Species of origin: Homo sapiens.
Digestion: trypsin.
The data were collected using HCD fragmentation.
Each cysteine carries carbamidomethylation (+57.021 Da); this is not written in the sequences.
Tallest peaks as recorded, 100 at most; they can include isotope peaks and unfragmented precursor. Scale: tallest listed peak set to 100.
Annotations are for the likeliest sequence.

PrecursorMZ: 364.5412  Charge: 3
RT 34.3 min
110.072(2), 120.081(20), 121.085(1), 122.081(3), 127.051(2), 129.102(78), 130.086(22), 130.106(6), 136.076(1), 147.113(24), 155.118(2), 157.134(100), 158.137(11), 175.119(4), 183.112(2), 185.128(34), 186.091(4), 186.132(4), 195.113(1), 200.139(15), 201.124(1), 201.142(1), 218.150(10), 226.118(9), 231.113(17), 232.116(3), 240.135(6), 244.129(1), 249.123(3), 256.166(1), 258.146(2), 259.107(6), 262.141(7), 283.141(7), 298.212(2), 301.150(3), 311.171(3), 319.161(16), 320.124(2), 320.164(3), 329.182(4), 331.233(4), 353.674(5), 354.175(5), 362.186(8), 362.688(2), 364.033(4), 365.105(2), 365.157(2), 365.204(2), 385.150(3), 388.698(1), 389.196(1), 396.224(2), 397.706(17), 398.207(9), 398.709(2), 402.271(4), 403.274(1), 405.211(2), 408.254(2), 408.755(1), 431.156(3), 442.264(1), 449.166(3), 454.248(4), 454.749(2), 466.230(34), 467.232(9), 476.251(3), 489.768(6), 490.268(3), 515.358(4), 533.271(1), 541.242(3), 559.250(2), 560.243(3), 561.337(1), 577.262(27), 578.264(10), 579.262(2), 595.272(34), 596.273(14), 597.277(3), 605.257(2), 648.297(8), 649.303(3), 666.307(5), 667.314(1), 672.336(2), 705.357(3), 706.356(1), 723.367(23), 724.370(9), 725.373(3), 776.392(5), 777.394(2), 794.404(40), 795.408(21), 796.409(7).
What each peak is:
147.113,y1
262.141,y2
319.161,y3
466.230,y4
595.272,y5
723.367,y6
362.186,y6^2+
794.404,y7
397.706,y7^2+
454.248,y8^2+
489.768,y9^2+
185.128,b2
298.212,b3
129.102,y1-H2O
130.086,y1-NH3
244.129,y2-H2O
301.150,y3-H2O
577.262,y5-H2O
705.357,y6-H2O
353.674,y6-NH3^2+
776.392,y7-H2O
388.698,y7-H2O^2+
157.134,a2
200.139,internal AK
240.135,internal KE-H2O
256.166,internal AIA
258.146,internal KE
311.171,internal AKE-H2O
320.124,internal FGD
329.182,internal AKE
405.211,internal KEF
442.264,internal IAKE
449.166,internal EFGD
476.251,internal AKEF
120.081,Imm-F
121.085,Imm-F isotope
130.106,y1-H2O isotope
158.137,a2 isotope
186.132,b2 isotope
201.142,internal AK isotope
320.164,y3 isotope
354.175,y6-NH3^2+ isotope
362.688,y6^2+ isotope
389.196,y7-H2O^2+ isotope
398.207,y7^2+ isotope
398.709,y7^2+ 2nd isotope
454.749,y8^2+ isotope
467.232,y4 isotope
490.268,y9^2+ isotope
578.264,y5-H2O isotope
579.262,y5-H2O 2nd isotope
596.273,y5 isotope
597.277,y5 2nd isotope
706.356,y6-H2O isotope
724.370,y6 isotope
725.373,y6 2nd isotope
777.394,y7-H2O isotope
795.408,y7 isotope
796.409,y7 2nd isotope
Leading candidate: LAIAKEFGDK (prob. 0.99)
Formula: C50H82N12O15 | Monoisotopic mass: 1090.6023 Da | Mass error: -0.4 ppm | Explained intensity: 83% | Source protein: G-protein-signaling modulator 1 (GPSM1, Q86YR5)